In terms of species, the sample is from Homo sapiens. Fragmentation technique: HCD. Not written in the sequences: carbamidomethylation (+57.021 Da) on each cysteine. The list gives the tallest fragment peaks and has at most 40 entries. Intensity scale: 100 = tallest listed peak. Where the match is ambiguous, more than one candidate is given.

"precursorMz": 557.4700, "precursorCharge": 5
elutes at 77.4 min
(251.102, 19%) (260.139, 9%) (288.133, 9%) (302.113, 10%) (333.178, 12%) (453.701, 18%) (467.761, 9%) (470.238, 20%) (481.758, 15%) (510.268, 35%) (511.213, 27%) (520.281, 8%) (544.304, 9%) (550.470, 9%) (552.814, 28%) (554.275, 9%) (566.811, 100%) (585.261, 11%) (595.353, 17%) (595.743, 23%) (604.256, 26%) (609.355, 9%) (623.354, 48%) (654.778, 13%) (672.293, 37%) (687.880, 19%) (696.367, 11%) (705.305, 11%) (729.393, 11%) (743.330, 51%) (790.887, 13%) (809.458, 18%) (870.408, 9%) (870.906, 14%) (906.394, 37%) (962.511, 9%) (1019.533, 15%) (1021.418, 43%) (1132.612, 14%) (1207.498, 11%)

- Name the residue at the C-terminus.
  Lysine (K).

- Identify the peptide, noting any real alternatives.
  KEKHYYIGIIETTWDYASDHGEK
Posterior probability: 99%
Other possibilities: none

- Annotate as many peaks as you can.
    260.139 internal TW-28
  288.133 internal TW
  302.113 internal WD
  333.178 y3
  453.701 y8^2+
  470.238 y4
  481.758 b7^2+
  510.268 b8^2+
  511.213 y9^2+
  566.811 b9^2+
  585.261 y5
  595.743 y10-17^2+
  604.256 y10^2+
  623.354 b10^2+
  654.778 y11^2+
  672.293 y6
  687.880 b11^2+
  705.305 y12^2+
  729.393 b12-18^2+
  743.330 y7
  906.394 y8
  962.511 b7
  1019.533 b8
  1021.418 y9
  1132.612 b9
  1207.498 y10

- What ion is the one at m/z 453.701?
  The peak at m/z 453.701 is y8^2+: the last 8 residues (YASDHGEK), charge 2+.